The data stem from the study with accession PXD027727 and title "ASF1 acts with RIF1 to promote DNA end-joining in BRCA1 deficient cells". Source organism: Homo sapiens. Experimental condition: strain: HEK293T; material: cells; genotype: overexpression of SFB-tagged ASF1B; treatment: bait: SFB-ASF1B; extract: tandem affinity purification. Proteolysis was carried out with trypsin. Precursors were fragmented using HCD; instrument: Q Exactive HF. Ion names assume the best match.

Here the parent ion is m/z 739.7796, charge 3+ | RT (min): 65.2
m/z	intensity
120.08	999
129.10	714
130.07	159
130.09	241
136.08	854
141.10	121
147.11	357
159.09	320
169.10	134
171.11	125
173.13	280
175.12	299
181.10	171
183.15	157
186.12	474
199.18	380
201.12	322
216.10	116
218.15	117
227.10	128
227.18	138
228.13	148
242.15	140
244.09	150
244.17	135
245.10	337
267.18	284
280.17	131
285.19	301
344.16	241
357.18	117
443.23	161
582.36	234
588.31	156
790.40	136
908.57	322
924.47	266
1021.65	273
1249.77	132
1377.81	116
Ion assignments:
- 129.10: y1-H2O
- 130.09: y1-NH3
- 147.11: y1
- 169.10: b2-NH3
- 186.12: b2
- 267.18: b3-H2O
- 285.19: b3
- 344.16: internal VPM[+15.9949]
- 357.18: internal LQD
- 443.23: internal VPM[+15.9949]V
- 582.36: y5
- 908.57: y8
- 1021.65: y9
- 1249.77: y11
- 1377.81: y12
Matches:
1) GKVPM[+15.9949]VVLQDILAVRPPQIK	90%
Formula: C101H177N27O26S
Calculated monoisotopic mass: 2216.3079 Da
Precursor error: +4.1 ppm
Intensity explained: 39%
Cleavages seen: 8 of 19
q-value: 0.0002